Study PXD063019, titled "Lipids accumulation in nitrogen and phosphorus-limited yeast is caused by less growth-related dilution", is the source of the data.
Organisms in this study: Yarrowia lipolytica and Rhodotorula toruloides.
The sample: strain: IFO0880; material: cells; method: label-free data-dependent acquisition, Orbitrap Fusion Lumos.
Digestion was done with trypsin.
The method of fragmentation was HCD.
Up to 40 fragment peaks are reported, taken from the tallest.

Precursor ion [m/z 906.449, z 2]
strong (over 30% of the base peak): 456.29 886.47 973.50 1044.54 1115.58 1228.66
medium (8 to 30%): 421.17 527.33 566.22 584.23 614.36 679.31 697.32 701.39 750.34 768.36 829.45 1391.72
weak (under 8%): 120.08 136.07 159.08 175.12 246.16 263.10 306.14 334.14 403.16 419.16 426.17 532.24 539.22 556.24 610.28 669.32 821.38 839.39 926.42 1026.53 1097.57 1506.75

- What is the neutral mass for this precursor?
  Subtract 1.00728 from the m/z and multiply the result by 2: 1810.883 Da.

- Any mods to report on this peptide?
  None to report.

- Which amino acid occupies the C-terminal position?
  Arginine [R].

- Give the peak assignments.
  175.12: y1 +R, 246.16: y2 +A, 456.29: y4 +PL, 527.33: y5 +A, 614.36: y6 +S, 701.39: y7 +S, 829.45: y8 +Q, 886.47: y9 +G, 973.50: y10 +S, 1044.54: y11 +A, 1115.58: y12 +A, 1228.66: y13 +L, 1391.72: y14 +Y, 1506.75: y15 +D, 159.08: b2 +SA, 306.14: b3 +F, 421.17: b4 +D, 584.23: b5 +Y, 697.32: b6 +L, 768.36: b7 +A, 839.39: b8 +A, 926.42: b9 +S, 1026.53: y11-H2O, 1097.57: y12-H2O, 403.16: b4-H2O, 566.22: b5-H2O, 679.31: b6-H2O, 750.34: b7-H2O, 821.38: b8-H2O, 556.24: a5, 669.32: a6, 263.10: int. FD, 334.14: int. AFD, 426.17: int. FDY, 120.08: Imm-F, 136.07: Imm-Y

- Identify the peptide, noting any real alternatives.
  SAFDYLAASGQSSAPLAR, firm, 99%

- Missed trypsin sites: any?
  Missed sites: 0.

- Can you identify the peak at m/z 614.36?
  For m/z 614.36, the assignment is y6: the last 6 residues (SAPLAR), charge 1+.

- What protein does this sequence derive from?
  BY PROTMAP: gi|342320655|gb|EGU12594.1| putative ER organization and biogenesis-related protein [Rhodotorula glutinis ATCC 204091] (FGENESH: predicted gene_1.169, A0A0K3C648, Rhodotorula toruloides), residues 34 to 51.